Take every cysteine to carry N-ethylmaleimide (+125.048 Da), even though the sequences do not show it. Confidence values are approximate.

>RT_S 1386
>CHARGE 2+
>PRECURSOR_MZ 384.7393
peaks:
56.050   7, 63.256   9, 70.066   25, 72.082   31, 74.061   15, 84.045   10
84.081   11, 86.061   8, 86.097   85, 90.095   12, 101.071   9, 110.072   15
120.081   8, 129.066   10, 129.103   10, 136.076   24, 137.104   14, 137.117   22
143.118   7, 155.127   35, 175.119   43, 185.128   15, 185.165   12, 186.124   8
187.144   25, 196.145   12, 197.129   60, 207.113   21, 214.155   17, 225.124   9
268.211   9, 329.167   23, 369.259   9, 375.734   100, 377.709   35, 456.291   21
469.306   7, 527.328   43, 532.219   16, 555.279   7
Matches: {"QIASTLK[+8.0142]": "confident"}
Modified residues: a heavy SILAC label on K7; Calculated mass: 767.4633 Da; Error: +1.0 ppm; Precursor neutral mass: 767.464 Da; Order taken from the database: Q1-I2
Matched peaks:
74.061 imm T
84.045 imm Q-NH3
86.097 imm L/I
101.071 a1
137.117 y1-H2O
155.127 y1
214.155 a2
225.124 b2-NH3
268.211 y2
369.259 y3
375.734 precursor-H2O++
456.291 y4
527.328 y5

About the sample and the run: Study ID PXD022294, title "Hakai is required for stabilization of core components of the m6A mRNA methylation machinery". The sample is from Drosophila melanogaster. Sample details: strain: S2R+; material: cells; silac mix: Hakai knockdown (heavy) vs lacZ control knockdown (light), forward. The protease here was trypsin. Run on Q Exactive Plus, fragmented with HCD.